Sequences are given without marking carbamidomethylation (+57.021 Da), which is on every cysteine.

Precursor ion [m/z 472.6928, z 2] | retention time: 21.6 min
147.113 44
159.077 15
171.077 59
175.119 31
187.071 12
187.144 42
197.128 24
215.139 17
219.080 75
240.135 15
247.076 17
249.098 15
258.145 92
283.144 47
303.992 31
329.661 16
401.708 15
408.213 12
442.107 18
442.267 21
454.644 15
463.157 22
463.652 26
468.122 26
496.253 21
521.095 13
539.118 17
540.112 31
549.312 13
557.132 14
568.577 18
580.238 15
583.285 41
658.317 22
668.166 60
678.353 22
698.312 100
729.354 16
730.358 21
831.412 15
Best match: DMDSSYAR
Est. probability: 0.98
Competing matches: none
Elemental formula: C37H57N11O16S
Theoretical neutral mass: 943.3705 Da
Share of listed intensity explained: 29%
Bond coverage: 4 of 7
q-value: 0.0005
From protein: Ataxin 2 (ATXN2, E1BE88)
Precursor neutral mass: 943.371 Da
Residues the ladder does not order: D1-M2, S5-A7
Fragment matches: [(698.312, "y6"), (219.080, "a2"), (283.144, "y5-H2O++"), (583.285, "y5"), (175.119, "y1"), (496.253, "y4"), (247.076, "b2")]

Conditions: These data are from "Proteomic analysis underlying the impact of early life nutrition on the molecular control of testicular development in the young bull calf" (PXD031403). The sample analysed here came from Bos taurus. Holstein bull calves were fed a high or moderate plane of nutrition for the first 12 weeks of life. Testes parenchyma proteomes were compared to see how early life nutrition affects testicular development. Conditions of this sample: material: testes parenchyma. The protease used was trypsin. The instrument in this experiment was Q Exactive; ions were fragmented by HCD.